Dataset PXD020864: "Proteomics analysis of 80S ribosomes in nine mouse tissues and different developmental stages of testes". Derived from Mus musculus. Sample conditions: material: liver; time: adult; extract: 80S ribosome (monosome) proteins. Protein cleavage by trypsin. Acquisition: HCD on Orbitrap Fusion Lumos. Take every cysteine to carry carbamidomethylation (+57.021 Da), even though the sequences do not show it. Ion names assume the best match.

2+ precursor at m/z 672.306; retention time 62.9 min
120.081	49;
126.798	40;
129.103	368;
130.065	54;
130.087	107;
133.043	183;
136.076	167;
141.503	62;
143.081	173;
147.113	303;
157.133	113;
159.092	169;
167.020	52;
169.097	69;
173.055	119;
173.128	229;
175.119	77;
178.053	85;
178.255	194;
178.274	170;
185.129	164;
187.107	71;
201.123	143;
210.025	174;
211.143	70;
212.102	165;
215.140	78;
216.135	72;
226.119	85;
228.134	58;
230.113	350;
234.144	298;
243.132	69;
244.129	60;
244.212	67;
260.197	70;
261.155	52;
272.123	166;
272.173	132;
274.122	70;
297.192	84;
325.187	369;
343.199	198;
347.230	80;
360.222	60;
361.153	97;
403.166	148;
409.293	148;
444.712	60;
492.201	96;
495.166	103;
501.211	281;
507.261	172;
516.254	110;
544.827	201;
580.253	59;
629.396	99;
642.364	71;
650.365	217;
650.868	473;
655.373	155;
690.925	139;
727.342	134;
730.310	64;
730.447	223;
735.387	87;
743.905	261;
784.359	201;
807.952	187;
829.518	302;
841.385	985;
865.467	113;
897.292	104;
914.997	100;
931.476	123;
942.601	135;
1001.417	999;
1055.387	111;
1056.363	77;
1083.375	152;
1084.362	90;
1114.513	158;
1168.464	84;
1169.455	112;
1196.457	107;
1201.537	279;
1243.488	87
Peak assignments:
ion	m/z
y1-18	129.10
y1-17	130.09
immonium C(cam)	133.04
immonium Y	136.08
b1	143.08
y1	147.11
internal SL-28	173.13
internal SL	201.12
b2-18	212.10
y2-18	216.14
b2	230.11
y2	234.14
internal LC	274.12
b3-18	325.19
b3	343.20
y3	347.23
internal SLC	361.15
y9-18^2+	492.20
y9^2+	501.21
y4	507.26
y6	727.34
y7	784.36
y8	841.39
y9	1001.42
y10	1114.51
y11	1201.54
Call: (+43.01)-VSLCGGGYCISK [85%] or something unlisted [15%]
Chemical formula: C55H90N16O19S2 | Calculated mass: 1342.6010 Da | Cleavages seen: 10 of 11 | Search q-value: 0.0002 | Source protein: Retinol dehydrogenase 7 (Rdh7, O88451) | Residues: 168-179 | Species: Mus musculus | Neutral mass: 1342.597 Da